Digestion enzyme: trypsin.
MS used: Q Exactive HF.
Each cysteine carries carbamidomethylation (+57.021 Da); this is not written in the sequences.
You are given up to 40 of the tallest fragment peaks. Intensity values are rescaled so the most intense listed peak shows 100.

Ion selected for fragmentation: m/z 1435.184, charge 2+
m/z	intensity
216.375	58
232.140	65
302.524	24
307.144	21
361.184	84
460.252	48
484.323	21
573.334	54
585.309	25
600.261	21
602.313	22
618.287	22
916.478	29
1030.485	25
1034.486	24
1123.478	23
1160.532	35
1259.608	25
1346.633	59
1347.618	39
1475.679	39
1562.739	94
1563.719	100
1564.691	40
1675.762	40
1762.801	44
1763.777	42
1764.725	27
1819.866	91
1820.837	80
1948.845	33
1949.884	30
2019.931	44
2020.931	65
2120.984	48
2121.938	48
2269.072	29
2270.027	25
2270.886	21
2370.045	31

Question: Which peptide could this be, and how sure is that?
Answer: {"LSQTATFTAEGSISESVDEDEVLVEGR": 0.99}

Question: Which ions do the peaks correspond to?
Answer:
232.14: y2
361.18: y3
460.25: y4
573.33: y5
602.31: b6
916.48: y8
1160.53: y10
1259.61: y11
1346.63: y12
1475.68: y13
1562.74: y14
1762.80: y16
1819.87: y17
2019.93: y19
2020.93: y19 13C
2120.98: y20

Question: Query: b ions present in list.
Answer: b6.